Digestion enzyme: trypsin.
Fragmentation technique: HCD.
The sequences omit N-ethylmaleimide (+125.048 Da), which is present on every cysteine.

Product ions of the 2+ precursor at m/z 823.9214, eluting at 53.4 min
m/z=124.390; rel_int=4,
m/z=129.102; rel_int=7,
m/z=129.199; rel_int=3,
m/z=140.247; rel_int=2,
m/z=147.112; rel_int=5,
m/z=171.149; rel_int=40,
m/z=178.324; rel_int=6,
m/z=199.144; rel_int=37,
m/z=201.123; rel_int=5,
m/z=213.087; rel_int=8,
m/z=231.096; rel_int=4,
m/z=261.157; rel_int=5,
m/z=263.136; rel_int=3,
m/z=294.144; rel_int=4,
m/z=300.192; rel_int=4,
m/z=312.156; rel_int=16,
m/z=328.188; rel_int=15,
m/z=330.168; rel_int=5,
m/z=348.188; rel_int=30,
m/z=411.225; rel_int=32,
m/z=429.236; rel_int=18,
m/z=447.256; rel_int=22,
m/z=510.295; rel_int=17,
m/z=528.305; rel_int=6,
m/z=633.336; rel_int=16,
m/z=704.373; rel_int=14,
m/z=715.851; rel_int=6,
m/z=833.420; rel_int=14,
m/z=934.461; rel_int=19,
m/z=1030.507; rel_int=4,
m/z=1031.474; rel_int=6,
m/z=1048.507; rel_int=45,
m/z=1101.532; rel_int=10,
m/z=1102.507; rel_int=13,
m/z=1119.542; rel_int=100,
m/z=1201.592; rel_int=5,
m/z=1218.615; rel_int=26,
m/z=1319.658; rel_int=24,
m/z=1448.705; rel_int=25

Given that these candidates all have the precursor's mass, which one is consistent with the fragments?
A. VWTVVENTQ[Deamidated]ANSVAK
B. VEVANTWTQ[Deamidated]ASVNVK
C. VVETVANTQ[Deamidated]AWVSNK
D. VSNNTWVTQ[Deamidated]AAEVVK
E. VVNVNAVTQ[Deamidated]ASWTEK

Choice C, VVETVANTQ[Deamidated]AWVSNK.

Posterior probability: 0.99
Matched peaks: 147.112 y1 +K; 261.157 y2 +N; 348.188 y3 +S; 447.256 y4 +V; 633.336 y5 +W; 704.373 y6 +A; 833.420 y7 +Q[Deamidated]; 934.461 y8 +T; 1048.507 y9 +N; 1119.542 y10 +A; 1218.615 y11 +V; 1319.658 y12 +T; 1448.705 y13 +E; 199.144 b2 +VV; 328.188 b3 +E; 429.236 b4 +T; 528.305 b5 +V; 129.102 y1-H2O; 1030.507 y9-H2O; 1031.474 y9-NH3; 1101.532 y10-H2O; 1102.507 y10-NH3; 1201.592 y11-NH3; 715.851 y13-H2O++; 411.225 b4-H2O; 510.295 b5-H2O; 171.149 a2; 300.192 a3; 201.123 int. TV; 213.087 int. ET-H2O; 231.096 int. ET; 312.156 int. VET-H2O; 330.168 int. VET